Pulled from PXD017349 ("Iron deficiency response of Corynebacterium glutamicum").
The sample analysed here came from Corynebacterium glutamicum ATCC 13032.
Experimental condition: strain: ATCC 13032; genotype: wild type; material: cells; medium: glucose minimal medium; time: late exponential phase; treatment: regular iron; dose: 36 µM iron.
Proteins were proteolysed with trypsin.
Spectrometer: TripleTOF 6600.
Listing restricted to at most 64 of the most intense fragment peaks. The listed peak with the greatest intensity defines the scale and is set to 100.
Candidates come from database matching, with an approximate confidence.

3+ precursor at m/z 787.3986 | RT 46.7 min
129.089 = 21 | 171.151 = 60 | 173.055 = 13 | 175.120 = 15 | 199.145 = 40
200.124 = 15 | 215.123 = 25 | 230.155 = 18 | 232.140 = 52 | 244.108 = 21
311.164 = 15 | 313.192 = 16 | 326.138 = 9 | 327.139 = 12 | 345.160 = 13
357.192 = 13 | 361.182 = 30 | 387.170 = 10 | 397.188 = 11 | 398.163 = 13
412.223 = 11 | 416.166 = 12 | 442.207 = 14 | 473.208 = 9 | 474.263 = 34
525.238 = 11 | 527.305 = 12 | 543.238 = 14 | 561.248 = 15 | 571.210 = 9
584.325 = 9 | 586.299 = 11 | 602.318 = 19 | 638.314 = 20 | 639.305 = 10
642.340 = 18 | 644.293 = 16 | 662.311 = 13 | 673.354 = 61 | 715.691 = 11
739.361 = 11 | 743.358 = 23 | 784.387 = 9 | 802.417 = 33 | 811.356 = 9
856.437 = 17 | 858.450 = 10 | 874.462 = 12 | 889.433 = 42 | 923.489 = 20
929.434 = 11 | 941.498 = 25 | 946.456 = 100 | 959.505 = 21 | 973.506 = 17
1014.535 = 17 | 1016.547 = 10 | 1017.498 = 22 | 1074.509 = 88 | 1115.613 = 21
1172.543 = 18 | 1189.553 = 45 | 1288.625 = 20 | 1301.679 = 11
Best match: VVVTKDDTTIVDGAGSEAQIEGR
Conf.: 99%
Chemical formula: C98H166N28O39; Calculated mass: 2359.1867 Da; Mass error: -5.4 ppm; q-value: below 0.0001; Protein's organism: Corynebacterium glutamicum; Order not shown by the fragments: V3-T8
Peaks accounted for:
129.089 = 21 unknown | 171.151 = 60 a2 | 173.055 = 13 int DG | 175.120 = 15 y1 | 199.145 = 40 b2
200.124 = 15 unknown | 215.123 = 25 unknown | 230.155 = 18 unknown | 232.140 = 52 y2 | 244.108 = 21 unknown
311.164 = 15 unknown | 313.192 = 16 unknown | 326.138 = 9 unknown | 327.139 = 12 unknown | 345.160 = 13 unknown
357.192 = 13 unknown | 361.182 = 30 y3 | 387.170 = 10 unknown | 397.188 = 11 unknown | 398.163 = 13 unknown
412.223 = 11 unknown | 416.166 = 12 unknown | 442.207 = 14 unknown | 473.208 = 9 unknown | 474.263 = 34 y4
525.238 = 11 unknown | 527.305 = 12 unknown | 543.238 = 14 unknown | 561.248 = 15 unknown | 571.210 = 9 unknown
584.325 = 9 y5-H2O | 586.299 = 11 unknown | 602.318 = 19 y5 | 638.314 = 20 unknown | 639.305 = 10 unknown
642.340 = 18 unknown | 644.293 = 16 unknown | 662.311 = 13 unknown | 673.354 = 61 y6 | 715.691 = 11 unknown
739.361 = 11 unknown | 743.358 = 23 y15-NH3++ | 784.387 = 9 y7-H2O | 802.417 = 33 y7 | 811.356 = 9 unknown
856.437 = 17 unknown | 858.450 = 10 b8 | 874.462 = 12 unknown | 889.433 = 42 y8 | 923.489 = 20 unknown
929.434 = 11 y9-NH3 | 941.498 = 25 b9-H2O | 946.456 = 100 y9 | 959.505 = 21 b9 | 973.506 = 17 unknown
1014.535 = 17 unknown | 1016.547 = 10 unknown | 1017.498 = 22 y10 | 1074.509 = 88 y11 | 1115.613 = 21 unknown
1172.543 = 18 unknown | 1189.553 = 45 y12 | 1288.625 = 20 y13 | 1301.679 = 11 unknown